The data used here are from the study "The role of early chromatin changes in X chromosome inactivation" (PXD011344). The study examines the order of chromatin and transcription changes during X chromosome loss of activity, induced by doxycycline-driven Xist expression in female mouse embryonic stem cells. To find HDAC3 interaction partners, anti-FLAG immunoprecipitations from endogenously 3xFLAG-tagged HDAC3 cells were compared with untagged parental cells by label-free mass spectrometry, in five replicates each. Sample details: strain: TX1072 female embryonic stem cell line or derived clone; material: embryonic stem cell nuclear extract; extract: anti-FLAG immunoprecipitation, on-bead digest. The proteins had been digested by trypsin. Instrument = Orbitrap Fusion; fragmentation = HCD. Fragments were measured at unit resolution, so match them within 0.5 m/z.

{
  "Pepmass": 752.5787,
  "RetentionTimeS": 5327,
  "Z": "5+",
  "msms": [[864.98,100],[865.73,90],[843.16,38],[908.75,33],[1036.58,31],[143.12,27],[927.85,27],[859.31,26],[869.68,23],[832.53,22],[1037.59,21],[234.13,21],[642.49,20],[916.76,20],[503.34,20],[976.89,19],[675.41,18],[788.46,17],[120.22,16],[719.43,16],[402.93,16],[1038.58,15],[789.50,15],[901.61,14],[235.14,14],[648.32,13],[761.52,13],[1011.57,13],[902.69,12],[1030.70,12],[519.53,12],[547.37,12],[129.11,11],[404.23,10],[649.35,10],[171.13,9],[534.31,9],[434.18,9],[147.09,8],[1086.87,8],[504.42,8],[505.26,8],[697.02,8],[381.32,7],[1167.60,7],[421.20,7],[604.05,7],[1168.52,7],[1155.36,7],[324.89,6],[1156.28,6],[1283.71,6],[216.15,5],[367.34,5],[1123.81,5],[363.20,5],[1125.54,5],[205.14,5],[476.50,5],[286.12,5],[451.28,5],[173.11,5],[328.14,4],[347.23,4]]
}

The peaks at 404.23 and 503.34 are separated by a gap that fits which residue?
The residue matching the gap of 99.11 is valine (V), residue mass 99.07.

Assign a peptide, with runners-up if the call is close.
GLDPHQALFGMPGEHLNLFGGASEGTSHLLGDVGLSK, probability 99%

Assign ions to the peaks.
m/z 147.09: y1
m/z 234.13: y2
m/z 347.23: y3
m/z 404.23: y4
m/z 503.34: y5
m/z 675.41: y7
m/z 788.46: y8
m/z 901.61: y9
m/z 451.28: y9++
m/z 1125.54: y11
m/z 1283.71: y13
m/z 642.49: y13++
m/z 843.16: y18++
m/z 916.76: y19++
m/z 1086.87: y22++
m/z 1155.36: y23++
m/z 864.98: y26+++
m/z 908.75: y27+++
m/z 927.85: y28+++
m/z 976.89: y29+++
m/z 171.13: b2
m/z 286.12: b3
m/z 648.32: b6
m/z 324.89: b6++
m/z 719.43: b7
m/z 832.53: b8
m/z 1036.58: b10
m/z 1167.60: b11
m/z 129.11: y1-H2O
m/z 216.15: y2-H2O
m/z 143.12: a2
m/z 120.22: imm. F
m/z 504.42: y5 isotope
m/z 1037.59: b10 isotope

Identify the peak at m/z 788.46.
m/z 788.46 is assigned as y8, that is, the last 8 residues (LGDVGLSK), charge 1+.